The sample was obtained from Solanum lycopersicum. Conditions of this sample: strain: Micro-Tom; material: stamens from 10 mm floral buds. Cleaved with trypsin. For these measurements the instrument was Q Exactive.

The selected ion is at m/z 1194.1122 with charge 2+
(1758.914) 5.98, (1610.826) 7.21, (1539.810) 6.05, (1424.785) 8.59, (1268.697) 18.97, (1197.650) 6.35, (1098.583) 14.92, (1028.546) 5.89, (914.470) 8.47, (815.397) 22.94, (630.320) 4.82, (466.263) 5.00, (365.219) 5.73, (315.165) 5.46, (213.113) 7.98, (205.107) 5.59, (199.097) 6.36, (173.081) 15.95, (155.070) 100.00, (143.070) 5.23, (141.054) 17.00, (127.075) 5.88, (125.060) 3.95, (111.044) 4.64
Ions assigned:
| m/z | ion |
|---|---|
| 815.40 | y7+ |
| 1268.70 | y12+ |
| 1098.58 | y10+ |
| 1424.79 | y14+ |
| 914.47 | y8+ |
| 1610.83 | y16+ |
| 1197.65 | y11+ |
| 1539.81 | y15+ |
| 1758.91 | b18+ |
| 365.22 | y3+ |
| 315.17 | b3+ |
| 466.26 | y4+ |
| 630.32 | b6+ |
Proposed peptides:
1) LSNVDTFADGVAVALVGEYTFAK	99%
Chemical formula: C109H167N25O35
Mass error: +1.8 ppm
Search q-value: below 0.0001
From protein: Threonine dehydratase 2 biosynthetic, chloroplastic (TD2, P25306)
Position in protein: 313-335
Organism: Solanum lycopersicum
Stretches of unproven order: L1-N3, V4-T6, G10-V11, A14-L15, G17-E18, F21-K23